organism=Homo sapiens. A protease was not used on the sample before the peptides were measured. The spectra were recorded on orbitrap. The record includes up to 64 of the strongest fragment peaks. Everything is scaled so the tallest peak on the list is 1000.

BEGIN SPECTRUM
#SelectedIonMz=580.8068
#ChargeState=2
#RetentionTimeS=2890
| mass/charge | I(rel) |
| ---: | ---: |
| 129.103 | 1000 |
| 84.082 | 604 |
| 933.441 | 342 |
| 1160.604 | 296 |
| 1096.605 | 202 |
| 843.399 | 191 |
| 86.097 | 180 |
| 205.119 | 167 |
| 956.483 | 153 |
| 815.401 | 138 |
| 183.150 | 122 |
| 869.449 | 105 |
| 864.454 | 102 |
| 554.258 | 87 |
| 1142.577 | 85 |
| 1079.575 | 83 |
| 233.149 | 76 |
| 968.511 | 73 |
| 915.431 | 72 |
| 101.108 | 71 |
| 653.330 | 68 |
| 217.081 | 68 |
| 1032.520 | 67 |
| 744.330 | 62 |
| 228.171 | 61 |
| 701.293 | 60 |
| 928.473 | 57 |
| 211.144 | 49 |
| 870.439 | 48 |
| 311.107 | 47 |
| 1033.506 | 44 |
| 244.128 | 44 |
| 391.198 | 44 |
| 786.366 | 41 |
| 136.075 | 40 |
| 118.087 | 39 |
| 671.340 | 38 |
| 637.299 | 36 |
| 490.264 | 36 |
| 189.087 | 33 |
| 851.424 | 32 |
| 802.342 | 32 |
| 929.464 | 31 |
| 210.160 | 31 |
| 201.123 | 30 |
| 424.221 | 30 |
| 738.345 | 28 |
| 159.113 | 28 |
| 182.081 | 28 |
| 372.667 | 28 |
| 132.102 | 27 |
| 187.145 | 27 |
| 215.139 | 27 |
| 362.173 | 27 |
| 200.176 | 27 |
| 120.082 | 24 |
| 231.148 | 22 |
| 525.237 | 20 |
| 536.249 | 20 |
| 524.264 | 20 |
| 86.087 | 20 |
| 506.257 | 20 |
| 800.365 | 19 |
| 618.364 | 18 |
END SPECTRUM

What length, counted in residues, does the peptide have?
A total of 9 residues.

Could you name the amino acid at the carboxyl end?
That is leucine or isoleucine (L/I).

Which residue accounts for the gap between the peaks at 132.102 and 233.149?
Gap: 101.047 | Match: threonine (T) | Residue mass: 101.048

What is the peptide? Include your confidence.
KVFDKYM[+15.9949]TI (confidence 0.99)

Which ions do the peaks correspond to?
132.10 -> y1 +I | 233.15 -> y2 +T | 671.34 -> y5 +KYM[+15.9949] | 786.37 -> y6 +D | 933.44 -> y7 +F | 1032.52 -> y8 +V | 228.17 -> b2 +KV | 490.26 -> b4 +FD | 618.36 -> b5 +K | 928.47 -> b7 +YM[+15.9949] | 215.14 -> y2-H2O | 362.17 -> y3-H2O | 525.24 -> y4-H2O | 653.33 -> y5-H2O | 915.43 -> y7-H2O | 968.51 -> y8-CH4SO | 210.16 -> b2-H2O | 211.14 -> b2-NH3 | 506.26 -> b8-H2O++ | 101.11 -> a1 | 200.18 -> a2 | 1160.60 -> precursor | 391.20 -> int. FDK | 554.26 -> int. FDKY | 84.08 -> imm K-NH3 | 86.10 -> imm L/I | 120.08 -> imm F | 136.08 -> imm Y

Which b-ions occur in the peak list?
b2, b4, b5 and b7.

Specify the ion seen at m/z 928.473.
Ion b7 is the peak at m/z 928.473: the first 7 residues (KVFDKYM), charge 1+.